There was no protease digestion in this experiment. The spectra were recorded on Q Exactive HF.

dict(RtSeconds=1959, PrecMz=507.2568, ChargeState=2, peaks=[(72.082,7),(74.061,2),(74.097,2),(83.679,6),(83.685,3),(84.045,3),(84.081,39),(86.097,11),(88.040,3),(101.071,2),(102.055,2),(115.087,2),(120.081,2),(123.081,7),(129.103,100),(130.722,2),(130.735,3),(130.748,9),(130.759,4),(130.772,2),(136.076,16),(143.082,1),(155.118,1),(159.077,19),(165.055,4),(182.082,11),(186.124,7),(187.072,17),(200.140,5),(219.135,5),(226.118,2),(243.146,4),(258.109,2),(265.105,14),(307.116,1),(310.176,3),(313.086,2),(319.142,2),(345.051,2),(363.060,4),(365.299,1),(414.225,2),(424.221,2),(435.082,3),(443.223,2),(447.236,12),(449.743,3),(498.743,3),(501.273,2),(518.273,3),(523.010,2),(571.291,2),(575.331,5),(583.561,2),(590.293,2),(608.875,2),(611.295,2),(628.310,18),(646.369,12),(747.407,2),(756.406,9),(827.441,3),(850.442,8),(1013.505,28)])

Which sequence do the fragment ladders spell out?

The precursor m/z of 507.2568 at charge 2+ translates to a neutral mass of 1012.499 Da.

y series read C-terminus first; origin at water plus a proton (19.018):
y1 182.082: +163.064 = Y
y2 310.176: +128.094 = K
y(n) 424.221: +114.045 = a gap consistent with N, or G + G
y(n) 571.291: +147.070 = F
y(n) 628.310: +57.019 = G
y(n) 756.406: +128.096 = K
y(n) 827.441: +71.035 = A
From the final y ion to the full peptide (MH+): 186.07 = maybe W, or A + D, or E + G; order not shown

b ions in order from the N-terminus, measured from a proton (1.007):
b(n) 187.072: +186.065 = maybe W, or A + D, or E + G; order not shown
b(n) 258.109: +71.037 = A
b(n) 443.223: +185.114 = maybe G + K; order not shown
b(n) 590.293: +147.070 = F

From these steps alone: <186.065>AKGF<114.045>KY.

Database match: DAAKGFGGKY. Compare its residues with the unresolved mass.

- DA: calculated 186.064, observed 186.065
- GG: calculated 114.043, observed 114.045
Peptide mass: 1012.498 Da (calculated).

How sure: 0.99
Labelled peaks: imm(K-NH3) = 84.08 | a1 = 88.04 | imm(F) = 120.08 | imm(Y) = 136.08 | a2 = 159.08 | y1 = 182.08 | b2 = 187.07 | int(GGK) = 243.15 | b3 = 258.11 | y2 = 310.18 | int(GFGG) = 319.14 | y8++ = 414.23 | y4 = 424.22 | b5 = 443.22 | y9++ = 449.74 | precursor-NH3++ = 498.74 | y5 = 571.29 | b6 = 590.29 | y6 = 628.31 | y7 = 756.41 | y8 = 827.44 | precursor = 1013.51